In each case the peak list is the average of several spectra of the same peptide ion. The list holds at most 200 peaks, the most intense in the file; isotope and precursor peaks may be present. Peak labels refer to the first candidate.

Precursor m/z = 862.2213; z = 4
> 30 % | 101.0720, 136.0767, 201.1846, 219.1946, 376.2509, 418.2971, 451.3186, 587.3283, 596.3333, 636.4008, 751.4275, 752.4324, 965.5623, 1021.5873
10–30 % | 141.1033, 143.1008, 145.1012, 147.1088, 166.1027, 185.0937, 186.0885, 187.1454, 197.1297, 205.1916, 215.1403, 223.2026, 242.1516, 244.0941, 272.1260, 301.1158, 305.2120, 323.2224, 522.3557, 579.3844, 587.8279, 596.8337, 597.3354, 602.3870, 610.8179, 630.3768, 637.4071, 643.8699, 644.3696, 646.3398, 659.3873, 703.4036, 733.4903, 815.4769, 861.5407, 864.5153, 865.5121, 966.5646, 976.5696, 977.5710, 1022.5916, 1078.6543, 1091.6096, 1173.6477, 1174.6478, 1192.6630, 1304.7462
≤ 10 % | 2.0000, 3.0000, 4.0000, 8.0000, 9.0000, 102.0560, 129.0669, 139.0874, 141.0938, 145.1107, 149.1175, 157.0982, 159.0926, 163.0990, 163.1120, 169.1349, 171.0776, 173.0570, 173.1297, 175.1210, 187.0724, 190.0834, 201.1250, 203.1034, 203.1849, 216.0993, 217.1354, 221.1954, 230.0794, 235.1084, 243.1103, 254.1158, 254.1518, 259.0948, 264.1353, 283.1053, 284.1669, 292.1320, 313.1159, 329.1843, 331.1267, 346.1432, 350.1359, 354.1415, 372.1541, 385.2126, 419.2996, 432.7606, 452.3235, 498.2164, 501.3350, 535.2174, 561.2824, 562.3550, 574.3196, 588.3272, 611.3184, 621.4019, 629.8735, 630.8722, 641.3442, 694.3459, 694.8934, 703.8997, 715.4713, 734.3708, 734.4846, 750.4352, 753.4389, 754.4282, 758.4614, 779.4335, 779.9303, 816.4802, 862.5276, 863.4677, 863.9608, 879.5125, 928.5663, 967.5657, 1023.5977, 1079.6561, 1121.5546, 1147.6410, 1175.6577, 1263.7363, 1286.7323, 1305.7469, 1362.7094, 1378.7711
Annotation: y(4) (751.4275), y(1) (451.3186), y(3) (636.4008), imm Y (136.0767), b(1) (418.2971), y(6) (965.5623), imm Q (101.0720), y(4) 13C (752.4324), y(5) (864.5153), b(6) (976.5696), tag ion (305.2120), b(8)-H2O (1173.6477), b(4) (733.4903), y(6) 13C (966.5646), internal N(deam)GQ (301.1158), b(8)-H2O 13C (1174.6478), b(9) (1304.7462), y(5) 13C (865.5121), y(7) (1078.6543), y(3) 13C (637.4071), b(3)-H2O (602.3870), b(6) 13C (977.5710), y(2) (579.3844), b(9) 13C (1305.7469), y(5)++ (432.7606), internal NTI (329.1843), internal DNT (331.1267), internal DNT-H2O (313.1159), y(1) 13C (452.3235), y(4) 13C2 (753.4389), b(1) 13C (419.2996), b(2)-H2O (501.3350), internal ANG (243.1103), b(9)-H2O (1286.7323), y(6) 13C2 (967.5657), y(2)-NH3 (562.3550), b(4)-H2O (715.4713), y(9) (1263.7363), y(7) 13C (1079.6561), b(8)-H2O 13C2 (1175.6577), b(4) 13C (734.4846)
Candidate: (itraq8)-LTTLQDNTITTSLQYANGQITLN(deam)GQK(itraq8) (confidence 90%)
Modified residues: an iTRAQ 8-plex tag on the N-terminus, deamidation on N23 and an iTRAQ 8-plex tag on K26; Elemental formula: C135[13C]14H249N39[15N]2O51; Calculated monoisotopic mass: 3444.8562 Da; Intensity explained: 40%; From protein: Protein YdgA (ydgA, P77804); Taxon: Escherichia coli; Residues whose order the peaks leave open: T2-L4, Q5-D6, N7-I9, T10-N17, G18-Q19

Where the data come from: Species of origin: Escherichia coli. The peptide ions were fragmented by HCD.